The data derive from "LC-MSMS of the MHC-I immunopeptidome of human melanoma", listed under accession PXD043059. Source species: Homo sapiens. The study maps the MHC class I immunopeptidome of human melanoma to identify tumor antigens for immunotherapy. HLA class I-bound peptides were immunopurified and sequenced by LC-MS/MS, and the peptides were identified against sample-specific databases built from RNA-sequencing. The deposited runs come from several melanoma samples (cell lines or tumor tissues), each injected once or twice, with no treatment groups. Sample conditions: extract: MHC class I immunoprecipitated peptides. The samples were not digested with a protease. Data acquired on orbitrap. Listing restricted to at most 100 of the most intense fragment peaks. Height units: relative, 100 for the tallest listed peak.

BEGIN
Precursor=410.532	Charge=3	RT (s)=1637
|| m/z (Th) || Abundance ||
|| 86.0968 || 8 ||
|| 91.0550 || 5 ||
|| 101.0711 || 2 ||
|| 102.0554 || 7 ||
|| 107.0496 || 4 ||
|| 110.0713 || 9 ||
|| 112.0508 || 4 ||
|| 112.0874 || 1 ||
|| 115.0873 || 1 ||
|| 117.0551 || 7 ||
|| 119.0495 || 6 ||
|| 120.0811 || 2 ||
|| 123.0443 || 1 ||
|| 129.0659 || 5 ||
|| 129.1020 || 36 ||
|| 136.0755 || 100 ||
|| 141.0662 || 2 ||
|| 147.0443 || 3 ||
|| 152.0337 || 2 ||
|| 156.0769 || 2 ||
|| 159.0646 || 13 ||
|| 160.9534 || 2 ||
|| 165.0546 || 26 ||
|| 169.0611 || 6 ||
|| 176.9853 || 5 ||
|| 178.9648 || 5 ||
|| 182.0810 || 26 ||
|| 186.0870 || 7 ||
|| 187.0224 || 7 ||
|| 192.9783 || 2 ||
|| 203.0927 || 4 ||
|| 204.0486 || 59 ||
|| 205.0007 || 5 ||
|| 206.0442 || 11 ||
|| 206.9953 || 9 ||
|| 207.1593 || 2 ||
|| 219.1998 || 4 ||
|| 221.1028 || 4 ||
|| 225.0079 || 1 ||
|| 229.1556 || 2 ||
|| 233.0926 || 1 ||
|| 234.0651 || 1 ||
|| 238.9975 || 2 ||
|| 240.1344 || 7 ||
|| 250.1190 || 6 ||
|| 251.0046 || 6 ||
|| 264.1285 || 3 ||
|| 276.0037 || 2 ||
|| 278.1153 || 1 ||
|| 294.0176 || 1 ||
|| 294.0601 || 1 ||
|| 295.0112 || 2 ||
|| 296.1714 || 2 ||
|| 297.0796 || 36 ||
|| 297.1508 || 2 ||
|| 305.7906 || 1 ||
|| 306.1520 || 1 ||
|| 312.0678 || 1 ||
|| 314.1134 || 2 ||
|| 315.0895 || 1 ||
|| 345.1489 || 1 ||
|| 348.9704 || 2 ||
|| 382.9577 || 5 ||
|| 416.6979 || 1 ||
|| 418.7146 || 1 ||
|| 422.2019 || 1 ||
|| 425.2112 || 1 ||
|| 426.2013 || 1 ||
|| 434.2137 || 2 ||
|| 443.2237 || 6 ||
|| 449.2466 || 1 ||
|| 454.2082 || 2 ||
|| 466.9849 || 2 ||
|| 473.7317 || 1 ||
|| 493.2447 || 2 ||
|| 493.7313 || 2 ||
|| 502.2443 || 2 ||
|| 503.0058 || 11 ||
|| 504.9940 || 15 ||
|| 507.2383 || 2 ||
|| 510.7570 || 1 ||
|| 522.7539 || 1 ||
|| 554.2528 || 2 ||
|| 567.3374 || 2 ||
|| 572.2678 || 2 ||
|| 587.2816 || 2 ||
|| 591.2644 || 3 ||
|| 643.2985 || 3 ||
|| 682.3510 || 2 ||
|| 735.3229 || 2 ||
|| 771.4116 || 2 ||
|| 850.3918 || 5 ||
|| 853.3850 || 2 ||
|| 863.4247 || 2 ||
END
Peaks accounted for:
mz,ion
101.0711,Q immonium
102.0554,E immonium
136.0755,Y immonium
169.0611,b2-NH3
182.0810,y1
186.0870,b2
296.1714,b3-H2O
345.1489,y2
425.2112,b4-H2O
426.2013,b4-NH3
434.2137,b8-H2O 2+
443.2237,b4
522.7539,y8 2+
554.2528,b5-H2O
572.2678,b5
587.2816,y4
643.2985,b6
Proposed sequence: GQKEEAKNYY
P(correct): 99%
Other contenders: n/a
Modifications: none; Formula: C54H80N14O19; Monoisotopic mass: 1228.5724 Da; Share of listed intensity explained: 30%; Cleavages seen: 6 of 9; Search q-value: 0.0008; Protein's organism: Homo sapiens